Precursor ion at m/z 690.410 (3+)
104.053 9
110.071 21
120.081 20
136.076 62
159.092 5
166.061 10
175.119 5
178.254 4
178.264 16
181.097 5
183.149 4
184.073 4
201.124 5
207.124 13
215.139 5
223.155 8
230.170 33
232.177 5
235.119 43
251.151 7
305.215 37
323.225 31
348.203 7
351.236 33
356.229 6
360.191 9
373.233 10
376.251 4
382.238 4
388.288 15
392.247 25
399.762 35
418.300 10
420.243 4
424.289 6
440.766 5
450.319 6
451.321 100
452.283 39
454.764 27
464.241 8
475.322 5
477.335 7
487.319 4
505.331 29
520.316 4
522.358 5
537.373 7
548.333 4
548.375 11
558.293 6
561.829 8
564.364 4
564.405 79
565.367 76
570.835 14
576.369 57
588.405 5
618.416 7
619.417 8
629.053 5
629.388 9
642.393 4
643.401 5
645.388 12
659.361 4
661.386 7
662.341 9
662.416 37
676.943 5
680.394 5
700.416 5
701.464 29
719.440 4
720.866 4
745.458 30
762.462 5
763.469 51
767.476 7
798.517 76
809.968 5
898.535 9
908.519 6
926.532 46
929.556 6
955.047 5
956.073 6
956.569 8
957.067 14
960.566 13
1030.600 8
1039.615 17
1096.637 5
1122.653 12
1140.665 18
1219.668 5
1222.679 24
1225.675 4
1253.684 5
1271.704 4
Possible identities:
#1 (tmtpro)-FLPTYLTMPHIK(tmtpro), almost certain
Molecular formula: C87[13C]14H159N17[15N]4O22S | Explained intensity: 61% | Bonds covered: 11 of 11 | Protein: Plasma protease C1 inhibitor (Serping1, P97290) | Residues: 395-406 | Species: Mus musculus | Neutral mass: 2068.208 Da | Order not shown by the fragments: none
Peaks accounted for:
y1 +K(tmtpro) 451.321
y2 +I 564.405
y3 +H 701.464
y3++ 351.236
y4 +P 798.517
y4++ 399.762
y5 +M 929.556
y6 +T 1030.600
b1 +(tmtpro)-F 452.283
b2 +L 565.367
b3 +P 662.416
b4 +T 763.469
b5 +Y 926.532
b6 +L 1039.615
b7 +T 1140.665
b8 +M 1271.704
b4-H2O 745.458
b5-H2O 908.519
b7-H2O 1122.653
b8-H2O 1253.684
a1 424.289
a2 537.373
a5 898.535
internal-PH-CO 207.124
internal-LT 215.139
internal-HI-CO 223.155
internal-PH 235.119
internal-HI 251.151
internal-PHI 348.203
imm M 104.053
imm H 110.071
imm F 120.081
imm Y 136.076
intact tag 305.215

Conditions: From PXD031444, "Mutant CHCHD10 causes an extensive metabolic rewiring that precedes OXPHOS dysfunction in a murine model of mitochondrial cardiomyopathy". The biological source of the sample is Mus musculus. Sample conditions: material: heart. The protease used was trypsin. MS instrument: Orbitrap Fusion Lumos | fragmentation: HCD.